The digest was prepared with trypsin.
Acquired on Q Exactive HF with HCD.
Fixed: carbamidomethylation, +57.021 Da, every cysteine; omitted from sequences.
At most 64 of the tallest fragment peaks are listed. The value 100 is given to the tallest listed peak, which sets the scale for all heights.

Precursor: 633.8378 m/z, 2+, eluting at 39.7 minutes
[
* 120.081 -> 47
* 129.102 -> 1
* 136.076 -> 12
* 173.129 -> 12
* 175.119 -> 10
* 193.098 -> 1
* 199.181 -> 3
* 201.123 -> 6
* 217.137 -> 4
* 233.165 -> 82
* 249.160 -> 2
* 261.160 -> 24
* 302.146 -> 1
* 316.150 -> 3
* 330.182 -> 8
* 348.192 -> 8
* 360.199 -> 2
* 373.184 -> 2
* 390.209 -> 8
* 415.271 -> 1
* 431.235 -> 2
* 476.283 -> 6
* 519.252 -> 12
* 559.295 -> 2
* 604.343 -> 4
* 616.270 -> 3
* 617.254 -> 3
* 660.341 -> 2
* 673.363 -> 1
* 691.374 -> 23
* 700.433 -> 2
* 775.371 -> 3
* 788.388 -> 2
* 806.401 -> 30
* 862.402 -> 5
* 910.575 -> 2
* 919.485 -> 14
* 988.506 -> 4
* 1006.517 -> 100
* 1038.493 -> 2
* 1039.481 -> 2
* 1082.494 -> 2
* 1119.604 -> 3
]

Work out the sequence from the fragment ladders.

For the precursor at m/z 633.8378 in charge state 2+, the neutral mass is 1265.661 Da.

Stepping through the y ions from the C-terminus, beginning from water plus a proton (19.018):
y1 175.119: +156.101 = R
y 476.283: +301.164 = a stretch of undetermined residues
y 604.343: +128.060 = Q
y 691.374: +87.031 = S
y 806.401: +115.027 = D
y 919.485: +113.084 = L/I
y 1006.517: +87.032 = S
y 1119.604: +113.087 = L/I
MH+ exceeds the last y ion by 147.06, corresponding to F

Starting from a proton (1.007), the b series reads from the N-terminus:
b2 261.160: +260.153 = a gap that fits F + L/I (order open)
b3 348.192: +87.032 = S

Result: FLSLDSQ<gap 301.164>R, incomplete where a mass is shown. Mass does not tell L from I, so L stands for either.

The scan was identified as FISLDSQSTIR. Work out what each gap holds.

STI accounts for the 301.164 gap (calc. 301.164).
Its calculated mass is 1265.662 Da, and the precursor gives 1265.661.

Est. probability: 99%
Annotation: y1 +R 175.119; y4 +STI 476.283; y5 +Q 604.343; y6 +S 691.374; y7 +D 806.401; y8 +L 919.485; y9 +S 1006.517; y10 +I 1119.604; b2 +FI 261.160; b3 +S 348.192; y6-H2O 673.363; y7-H2O 788.388; y9-H2O 988.506; b3-H2O 330.182; a2 233.165; IS-CO internal 173.129; IS internal 201.123; SLD internal 316.150; immonium F 120.081